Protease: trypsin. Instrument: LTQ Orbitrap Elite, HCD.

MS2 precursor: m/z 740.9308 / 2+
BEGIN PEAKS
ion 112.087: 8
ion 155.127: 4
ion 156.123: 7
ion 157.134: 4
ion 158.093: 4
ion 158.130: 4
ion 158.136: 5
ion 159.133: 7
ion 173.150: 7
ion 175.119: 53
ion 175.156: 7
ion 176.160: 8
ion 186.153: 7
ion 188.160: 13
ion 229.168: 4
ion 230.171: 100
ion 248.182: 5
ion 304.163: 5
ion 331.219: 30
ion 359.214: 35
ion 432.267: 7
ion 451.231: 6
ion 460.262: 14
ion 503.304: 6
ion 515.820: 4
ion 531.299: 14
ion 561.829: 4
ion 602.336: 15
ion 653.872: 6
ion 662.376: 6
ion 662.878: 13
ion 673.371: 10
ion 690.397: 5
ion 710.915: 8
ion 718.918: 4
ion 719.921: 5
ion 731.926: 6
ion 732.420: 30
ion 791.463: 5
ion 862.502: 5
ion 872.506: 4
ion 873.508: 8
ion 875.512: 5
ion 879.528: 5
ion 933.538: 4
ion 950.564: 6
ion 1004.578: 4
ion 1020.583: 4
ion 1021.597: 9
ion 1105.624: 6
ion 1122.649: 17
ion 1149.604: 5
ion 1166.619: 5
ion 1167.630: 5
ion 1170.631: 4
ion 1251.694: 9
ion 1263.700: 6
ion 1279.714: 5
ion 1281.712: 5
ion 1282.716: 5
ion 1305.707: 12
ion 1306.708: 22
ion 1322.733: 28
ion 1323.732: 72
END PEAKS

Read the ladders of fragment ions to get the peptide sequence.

Precursor m/z 740.9308 at 2+ works out to 1479.847 Da neutral mass.

Beginning at water plus a proton (19.018), read the y ions from the C-terminus:
y1 175.119: +156.101 = R
y2 304.163: +129.044 = E
y3 451.231: +147.068 = F
y5 879.528: +428.297 = a mass that would fit A + K(+229.16)
y6 950.564: +71.036 = A
y7 1021.597: +71.033 = A
y8 1122.649: +101.052 = T
The last y ion falls 358.21 short of MH+, which corresponds to E with the terminal +229.16

b series (read from the N-terminus; start 1.007, a proton):
b1 359.214: +358.207 = E with the terminal +229.16
b2 460.262: +101.048 = T
b3 531.299: +71.037 = A
b4 602.336: +71.037 = A
b5 673.371: +71.035 = A

Joining the ladders at b 673.371 and y 451.231: 357.26 = K(+229.16)

The spectrum matches [TMT6plex]-ETAAAK[TMT6plex]FER, whose calculated mass is 1479.845 Da.

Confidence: 99%
Peak annotations:
m/z 112.09: imm R-NH3
m/z 158.09: y(1)-NH3
m/z 175.12: y(1)
m/z 230.17: tag ion
m/z 304.16: y(2)
m/z 331.22: a(1)
m/z 359.21: b(1)
m/z 432.27: a(2)
m/z 451.23: y(3)
m/z 460.26: b(2)
m/z 503.30: a(3)
m/z 515.82: b(6) 2+
m/z 531.30: b(3)
m/z 561.83: y(8) 2+
m/z 602.34: b(4)
m/z 653.87: b(8) 2+
m/z 673.37: b(5)
m/z 731.93: parent-H2O 2+
m/z 732.42: parent-NH3 2+
m/z 791.46: y(4)-NH3
m/z 862.50: y(5)-NH3
m/z 879.53: y(5)
m/z 933.54: y(6)-NH3
m/z 950.56: y(6)
m/z 1004.58: y(7)-NH3
m/z 1021.60: y(7)
m/z 1105.62: y(8)-NH3
m/z 1122.65: y(8)